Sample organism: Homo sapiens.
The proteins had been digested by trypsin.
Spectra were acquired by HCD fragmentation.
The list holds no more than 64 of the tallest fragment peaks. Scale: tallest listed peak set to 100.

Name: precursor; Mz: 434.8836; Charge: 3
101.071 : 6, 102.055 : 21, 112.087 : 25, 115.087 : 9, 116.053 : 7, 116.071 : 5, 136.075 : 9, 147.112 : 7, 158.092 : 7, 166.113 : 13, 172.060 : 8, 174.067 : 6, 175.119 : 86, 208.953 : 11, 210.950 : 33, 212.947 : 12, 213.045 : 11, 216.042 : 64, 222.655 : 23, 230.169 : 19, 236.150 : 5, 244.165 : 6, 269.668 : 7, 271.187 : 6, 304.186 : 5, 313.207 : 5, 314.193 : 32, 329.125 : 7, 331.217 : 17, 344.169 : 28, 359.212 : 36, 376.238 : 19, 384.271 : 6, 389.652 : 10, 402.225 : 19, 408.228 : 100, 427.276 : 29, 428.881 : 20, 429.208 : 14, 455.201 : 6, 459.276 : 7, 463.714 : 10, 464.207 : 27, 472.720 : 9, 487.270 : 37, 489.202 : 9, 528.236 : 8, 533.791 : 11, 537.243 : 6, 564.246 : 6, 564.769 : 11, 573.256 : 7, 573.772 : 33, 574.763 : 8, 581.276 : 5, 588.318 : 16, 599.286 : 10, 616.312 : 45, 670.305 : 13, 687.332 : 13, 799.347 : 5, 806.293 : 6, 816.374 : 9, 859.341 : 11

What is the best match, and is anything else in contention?
(+229.16)-EQEY(+79.97)IRR (prob. 99%)

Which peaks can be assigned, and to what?
mz,ion
101.071,imm Q
102.055,imm E
112.087,imm R-NH3
136.075,imm Y
158.092,y1-NH3
166.113,y2++
175.119,y1
216.042,imm Y(ph)
222.655,y3++
230.169,tag ion
313.207,y2-H2O
314.193,y2-NH3
331.217,y2
344.169,y4++
359.212,b1
402.225,p-H3PO4+++
427.276,y3-NH3
428.881,p-H2O+++
429.208,p-NH3+++
459.276,a2
463.714,y6-H2O++
464.207,y6-NH3++
472.720,y6++
487.270,b2
564.769,b6++
588.318,a3
599.286,b3-NH3
616.312,b3
670.305,y4-NH3
687.332,y4
799.347,y5-NH3
816.374,y5
859.341,b4

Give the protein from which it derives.
TRAF2 and NCK-interacting protein kinase (TNIK, Q9UKE5), residues 443 to 449 (not unique: other genes encoding it, 1).

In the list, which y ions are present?
y1, y2, y3, y4, y5 and y6.

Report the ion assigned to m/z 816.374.
The peak at m/z 816.374 is the ion y5, which here means the last 5 residues (EYIRR), charge 1+.